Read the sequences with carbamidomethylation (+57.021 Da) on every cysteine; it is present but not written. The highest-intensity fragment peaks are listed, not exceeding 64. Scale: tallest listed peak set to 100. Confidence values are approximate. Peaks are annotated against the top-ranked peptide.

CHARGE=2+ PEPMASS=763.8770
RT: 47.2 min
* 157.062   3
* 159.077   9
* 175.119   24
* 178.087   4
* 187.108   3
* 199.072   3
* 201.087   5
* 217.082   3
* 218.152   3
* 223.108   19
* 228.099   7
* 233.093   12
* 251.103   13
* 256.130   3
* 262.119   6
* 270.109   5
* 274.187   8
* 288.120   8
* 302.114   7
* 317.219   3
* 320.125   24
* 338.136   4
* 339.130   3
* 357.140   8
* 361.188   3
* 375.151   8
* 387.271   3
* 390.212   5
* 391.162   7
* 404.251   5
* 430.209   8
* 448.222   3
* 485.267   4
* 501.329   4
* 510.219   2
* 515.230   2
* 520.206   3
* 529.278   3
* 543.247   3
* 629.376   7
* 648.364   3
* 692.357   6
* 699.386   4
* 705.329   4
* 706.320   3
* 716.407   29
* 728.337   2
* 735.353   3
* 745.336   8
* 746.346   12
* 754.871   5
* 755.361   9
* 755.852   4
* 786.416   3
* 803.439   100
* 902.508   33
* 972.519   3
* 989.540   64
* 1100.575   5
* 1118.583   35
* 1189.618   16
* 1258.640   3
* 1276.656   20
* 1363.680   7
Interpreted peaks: 175.119 -> y1 | 274.187 -> y2 | 387.271 -> y3 | 629.376 -> y5 | 716.407 -> y6 | 803.439 -> y7 | 902.508 -> y8 | 989.540 -> y9 | 1118.583 -> y10 | 1189.618 -> y11 | 1276.656 -> y12 | 1363.680 -> y13 | 251.103 -> b2 | 338.136 -> b3 | 699.386 -> y6-NH3 | 786.416 -> y7-NH3 | 972.519 -> y9-NH3 | 1100.575 -> y10-H2O | 1258.640 -> y12-H2O | 233.093 -> b2-H2O | 320.125 -> b3-H2O | 391.162 -> b4-H2O | 520.206 -> b5-H2O | 223.108 -> a2 | 754.871 -> parent-H2O^2 | 755.361 -> parent-NH3^2 | 159.077 -> int. SA | 187.108 -> int. SV | 199.072 -> int. ES-H2O | 201.087 -> int. AE | 217.082 -> int. ES | 270.109 -> int. SAE-H2O | 288.120 -> int. SAE | 375.151 -> int. SSAE
Proposed peptide: YSSAESVSSQNIVR - 0.99
Mods: none
Theoretical neutral mass: 1525.7372 Da
Intensity explained: 79%
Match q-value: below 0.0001
Measured neutral mass: 1525.739 Da
Residues whose order the peaks leave open: Q10-N11

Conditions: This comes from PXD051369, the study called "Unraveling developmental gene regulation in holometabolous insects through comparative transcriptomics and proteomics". The biological source of the sample is Bombyx mori. Sample conditions: material: whole animal; time: pupa, day 3 post-pupation; stage: pupa. Proteins were proteolysed with trypsin. The instrument was Orbitrap Exploris 480, and the fragmentation method was HCD.